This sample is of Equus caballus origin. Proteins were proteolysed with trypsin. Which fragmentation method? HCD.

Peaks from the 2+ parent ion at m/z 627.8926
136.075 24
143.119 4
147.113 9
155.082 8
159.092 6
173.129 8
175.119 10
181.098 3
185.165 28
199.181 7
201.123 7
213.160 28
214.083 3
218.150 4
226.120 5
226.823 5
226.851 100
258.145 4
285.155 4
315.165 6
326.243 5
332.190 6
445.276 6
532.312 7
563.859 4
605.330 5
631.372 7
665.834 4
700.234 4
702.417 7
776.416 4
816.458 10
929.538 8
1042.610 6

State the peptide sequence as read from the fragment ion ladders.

The precursor ion at m/z 627.8926 carries charge 2+, so its neutral mass is 1253.771 Da.

y-ion ladder, read starting at the C-terminus, from H2O plus a proton (19.018):
y1 147.113: +128.095 = K
y2 218.150: +71.037 = A
y3 332.190: +114.040 = N
y4 445.276: +113.086 = L/I
y5 532.312: +87.036 = S
y6 631.372: +99.060 = V
y7 702.417: +71.045 = A
y8 816.458: +114.041 = N
y9 929.538: +113.080 = L/I
y10 1042.610: +113.072 = L/I
Last y ion to MH+: 212.17 = a gap that could be L/I + V

b ions in order from the N-terminus, measured from a proton (1.007):
b2 213.160: +212.153 = a gap that could be L/I + V
b3 326.243: +113.083 = L/I

What the steps support is <gap 212.153>LLNAVSLNAK; they leave the rest open. L is written for L/I.

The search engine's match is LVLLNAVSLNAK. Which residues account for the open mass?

LV accounts for the 212.153 gap (calc. 212.152).
Total: 1253.771 Da calculated, 1253.771 Da from the precursor.

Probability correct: 99%
Marked peaks: 147.113 (y1), 218.150 (y2), 332.190 (y3), 445.276 (y4), 532.312 (y5), 631.372 (y6), 702.417 (y7), 816.458 (y8), 929.538 (y9), 1042.610 (y10), 213.160 (b2), 326.243 (b3), 201.123 (y2-17), 315.165 (y3-17), 185.165 (a2), 258.145 (internal AVS), 285.155 (internal NAV)